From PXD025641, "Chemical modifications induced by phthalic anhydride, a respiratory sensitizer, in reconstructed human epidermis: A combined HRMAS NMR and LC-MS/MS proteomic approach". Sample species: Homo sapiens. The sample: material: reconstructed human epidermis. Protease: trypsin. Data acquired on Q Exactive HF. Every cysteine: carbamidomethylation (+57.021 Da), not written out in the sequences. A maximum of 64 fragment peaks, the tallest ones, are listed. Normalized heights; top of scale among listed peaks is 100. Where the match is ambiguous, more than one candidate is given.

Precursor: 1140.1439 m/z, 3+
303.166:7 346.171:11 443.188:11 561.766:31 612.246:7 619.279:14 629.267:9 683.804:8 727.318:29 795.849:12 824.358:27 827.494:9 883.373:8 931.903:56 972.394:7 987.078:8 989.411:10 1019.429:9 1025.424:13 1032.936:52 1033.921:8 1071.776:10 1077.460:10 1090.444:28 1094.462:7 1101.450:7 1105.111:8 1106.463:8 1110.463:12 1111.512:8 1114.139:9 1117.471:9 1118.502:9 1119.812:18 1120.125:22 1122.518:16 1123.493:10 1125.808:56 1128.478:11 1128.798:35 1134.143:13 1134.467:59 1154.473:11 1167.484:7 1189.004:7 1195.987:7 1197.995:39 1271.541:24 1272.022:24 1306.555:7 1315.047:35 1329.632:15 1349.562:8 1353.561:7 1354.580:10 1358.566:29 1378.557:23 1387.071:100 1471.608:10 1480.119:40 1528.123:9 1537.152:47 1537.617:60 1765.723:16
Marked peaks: 1387.071 [y26²⁺]; 1134.467 [p-NH3³⁺]; 931.903 [y17²⁺]; 1032.936 [y19²⁺]; 1537.152 [y28²⁺]; 1480.119 [y27²⁺]; 1197.995 [y22²⁺]; 1315.047 [y24²⁺]; 561.766 [y10²⁺]; 727.318 [y13²⁺]; 1358.566 [y25²⁺]; 1090.444 [y20²⁺]; 824.358 [y15²⁺]; 1271.541 [y23²⁺]; 1378.557 [y26-NH3²⁺]; 1122.518 [y10]; 619.279 [y11²⁺]; 1134.143 [p-H2O³⁺]; 795.849 [y14²⁺]; 443.188 [b4-NH3]; 1154.473 [y21²⁺]; 346.171 [b3]; 1354.580 [b12]; 1471.608 [b26²⁺]; 1077.460 [y29³⁺]; 989.411 [y18²⁺]; 629.267 [b5-NH3]; 1528.123 [y28-H2O²⁺]; 1349.562 [y12-NH3]; 683.804 [y12²⁺]; 1106.463 [y30³⁺]; 1189.004 [y22-H2O²⁺]; 1306.555 [y24-NH3²⁺]; 1094.462 [b10-NH3]
Sequences that fit: {"TSR[Deamidated]NWGSSFSQDSDSQGHSEDSERWSGSASR": "90%"}
Chemical formula: C137H200N46O58 | Explained intensity: 65% | Backbone bonds with an ion: 21 of 30 | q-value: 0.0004 | From protein: Filaggrin (FLG, P20930) | Location: 2559-2589 | Organism: Homo sapiens | Neutral mass: 3417.410 Da | Stretches of unproven order: S15-Q16, S22-S26, G27-R31